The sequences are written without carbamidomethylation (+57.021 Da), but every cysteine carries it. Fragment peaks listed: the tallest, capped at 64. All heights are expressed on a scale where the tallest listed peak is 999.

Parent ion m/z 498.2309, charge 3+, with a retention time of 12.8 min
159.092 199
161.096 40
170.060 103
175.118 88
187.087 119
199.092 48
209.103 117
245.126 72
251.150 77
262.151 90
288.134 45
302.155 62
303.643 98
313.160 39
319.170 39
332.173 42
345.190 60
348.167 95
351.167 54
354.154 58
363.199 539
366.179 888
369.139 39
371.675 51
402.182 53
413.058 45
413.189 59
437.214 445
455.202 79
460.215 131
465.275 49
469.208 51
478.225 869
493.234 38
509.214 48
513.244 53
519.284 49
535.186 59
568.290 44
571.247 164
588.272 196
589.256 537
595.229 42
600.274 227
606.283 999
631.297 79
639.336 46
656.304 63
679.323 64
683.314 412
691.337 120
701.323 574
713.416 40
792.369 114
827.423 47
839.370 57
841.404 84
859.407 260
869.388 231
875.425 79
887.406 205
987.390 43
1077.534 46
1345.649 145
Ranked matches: {"DLHAYTWQDTSR": "99%"}
PTMs: none | Formula: C65H93N19O22 | Backbone bonds with an ion: 9 of 11 | Protein's organism: Halobacterium salinarum | Precursor neutral mass: 1491.671 Da | Order taken from the database: D1-H3
Peak annotations: 159.09 -> immonium W; 175.12 -> y1; 209.10 -> HA internal; 245.13 -> y2-NH3; 251.15 -> LH internal; 262.15 -> y2; 288.13 -> TW internal; 303.64 -> y5++; 345.19 -> y3-H2O; 348.17 -> b3-H2O; 351.17 -> b6++; 363.20 -> y3; 366.18 -> b3; 437.21 -> b4; 460.22 -> y4-H2O; 478.23 -> y4; 588.27 -> y5-H2O; 589.26 -> y5-NH3; 600.27 -> b5; 606.28 -> y5; 683.31 -> b6-H2O; 701.32 -> b6; 792.37 -> y6; 859.41 -> a7; 869.39 -> b7-H2O; 887.41 -> b7

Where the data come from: Sampled organism(s): Halobacterium salinarum NRC-1. The study tests whether acclimation of Halobacterium salinarum to Early Earth and Mars analogue brines changes cell envelope composition and affects how well envelope proteins survive UV irradiation in brine. Cell envelope extracts from control and brine-acclimated cultures were incubated in a chaotropic brine (E2), with or without UV exposure, and their proteins were profiled by LC-MS/MS. The digesting enzyme was trypsin. Recorded on maXis.